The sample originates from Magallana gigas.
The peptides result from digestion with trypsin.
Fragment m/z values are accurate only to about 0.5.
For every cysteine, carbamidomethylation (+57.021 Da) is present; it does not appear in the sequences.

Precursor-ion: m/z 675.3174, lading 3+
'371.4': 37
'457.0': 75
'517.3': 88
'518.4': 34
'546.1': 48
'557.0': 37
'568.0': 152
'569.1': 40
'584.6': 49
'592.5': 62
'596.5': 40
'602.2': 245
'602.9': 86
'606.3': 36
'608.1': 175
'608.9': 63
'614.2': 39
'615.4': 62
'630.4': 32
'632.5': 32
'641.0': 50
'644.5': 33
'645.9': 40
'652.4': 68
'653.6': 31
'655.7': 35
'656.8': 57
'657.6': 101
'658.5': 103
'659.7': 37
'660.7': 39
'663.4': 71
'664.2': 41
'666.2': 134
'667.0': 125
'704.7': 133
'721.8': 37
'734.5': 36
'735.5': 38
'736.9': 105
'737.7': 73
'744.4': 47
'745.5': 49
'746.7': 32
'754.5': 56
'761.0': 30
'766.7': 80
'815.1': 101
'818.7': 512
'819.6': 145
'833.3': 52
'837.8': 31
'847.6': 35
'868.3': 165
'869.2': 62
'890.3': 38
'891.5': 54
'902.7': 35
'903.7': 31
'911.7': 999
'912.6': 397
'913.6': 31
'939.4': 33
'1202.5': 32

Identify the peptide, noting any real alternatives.
* AMSVYCERDPANIPWSK [99%]

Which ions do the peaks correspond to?
457.0 [y8 2+], 517.3 [y4], 518.4 [y4 isotope], 557.0 [b9 2+], 592.5 [y10 2+], 602.2 [y15-H2O 3+], 608.1 [y15 3+], 630.4 [y5], 641.0 [b11 2+], 736.9 [y12 2+], 744.4 [y6], 754.5 [b13 2+], 818.7 [y13 2+], 868.3 [y14 2+], 911.7 [y15 2+]

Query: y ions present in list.
y4, y5, y6, y8, y10, y12, y13, y14 and y15.